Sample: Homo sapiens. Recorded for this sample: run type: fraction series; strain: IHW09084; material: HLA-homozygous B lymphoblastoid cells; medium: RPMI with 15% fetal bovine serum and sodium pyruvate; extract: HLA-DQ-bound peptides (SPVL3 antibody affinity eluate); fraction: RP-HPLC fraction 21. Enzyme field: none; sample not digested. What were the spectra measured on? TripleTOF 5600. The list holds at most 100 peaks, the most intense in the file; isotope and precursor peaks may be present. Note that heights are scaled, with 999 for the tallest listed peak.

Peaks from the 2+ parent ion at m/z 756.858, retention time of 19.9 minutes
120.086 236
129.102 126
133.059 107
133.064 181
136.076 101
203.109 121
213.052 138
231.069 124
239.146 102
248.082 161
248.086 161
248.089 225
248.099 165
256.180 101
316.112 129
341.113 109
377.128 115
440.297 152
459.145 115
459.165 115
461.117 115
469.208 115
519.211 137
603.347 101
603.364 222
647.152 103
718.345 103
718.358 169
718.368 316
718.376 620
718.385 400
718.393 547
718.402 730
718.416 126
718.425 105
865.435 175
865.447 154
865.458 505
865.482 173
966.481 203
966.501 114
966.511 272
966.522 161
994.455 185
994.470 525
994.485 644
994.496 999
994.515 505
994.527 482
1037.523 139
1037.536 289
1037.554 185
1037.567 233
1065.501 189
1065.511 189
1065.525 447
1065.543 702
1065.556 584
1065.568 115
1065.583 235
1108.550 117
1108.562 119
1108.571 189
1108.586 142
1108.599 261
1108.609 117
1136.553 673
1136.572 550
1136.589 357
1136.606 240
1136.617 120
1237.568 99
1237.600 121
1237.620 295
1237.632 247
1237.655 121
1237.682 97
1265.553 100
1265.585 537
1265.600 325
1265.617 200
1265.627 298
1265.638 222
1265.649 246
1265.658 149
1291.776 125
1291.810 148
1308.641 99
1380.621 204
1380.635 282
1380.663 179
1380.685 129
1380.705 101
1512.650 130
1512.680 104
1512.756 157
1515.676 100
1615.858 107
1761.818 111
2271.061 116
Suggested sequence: VRAIYDFEAAEDN (99%)
PTMs: none; Theoretical neutral mass: 1511.6892 Da; Matched intensity: 26%; Cleavages seen: 10 of 12; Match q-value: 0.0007; Residues the ladder does not order: V1-R2, A3-I4
Ions assigned: 133.059: y1, 248.089: y2, 377.128: y3, 519.211: y5, 256.180: b2, 440.297: b4, 603.364: b5, 718.385: b6, 865.458: b7, 994.496: b8, 1065.543: b9, 1136.572: b10, 1265.617: b11, 1380.635: b12, 239.146: b2-NH3, 966.501: a8, 1037.536: a9, 1108.571: a10, 1237.620: a11, 316.112: int. AED, 136.076: immonium Y